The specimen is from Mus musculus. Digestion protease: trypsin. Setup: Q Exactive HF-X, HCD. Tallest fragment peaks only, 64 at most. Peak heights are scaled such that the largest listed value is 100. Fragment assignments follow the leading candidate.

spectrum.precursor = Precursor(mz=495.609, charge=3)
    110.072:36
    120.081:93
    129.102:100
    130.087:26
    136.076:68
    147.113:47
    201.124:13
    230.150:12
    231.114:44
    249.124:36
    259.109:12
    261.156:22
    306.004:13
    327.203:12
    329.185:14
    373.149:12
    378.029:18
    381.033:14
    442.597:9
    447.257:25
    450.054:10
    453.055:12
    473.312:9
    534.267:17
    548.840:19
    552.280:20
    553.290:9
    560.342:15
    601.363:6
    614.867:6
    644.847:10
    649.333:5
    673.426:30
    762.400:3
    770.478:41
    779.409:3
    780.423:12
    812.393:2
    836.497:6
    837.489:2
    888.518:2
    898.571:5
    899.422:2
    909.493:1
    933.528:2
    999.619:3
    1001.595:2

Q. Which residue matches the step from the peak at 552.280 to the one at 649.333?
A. That is a gap of 97.053, so it matches proline (P) (residue mass 97.053).

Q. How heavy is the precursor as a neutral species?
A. 1483.805 Da, from (m/z − 1.00728) × 3.

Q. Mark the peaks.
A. y1 (147.113) | y4 (473.312) | y6 (673.426) | y7 (836.497) | y8 (933.528) | b5 (552.280) | b6 (649.333) | b7 (812.393) | b8 (899.422) | y1-H2O (129.102) | y1-NH3 (130.087) | b5-H2O (534.267) | int. QVV (327.203) | int. SLQ (329.185) | Imm-H (110.072) | Imm-Y (136.076)

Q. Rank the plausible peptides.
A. EAHLTPYSLQVVK, 99%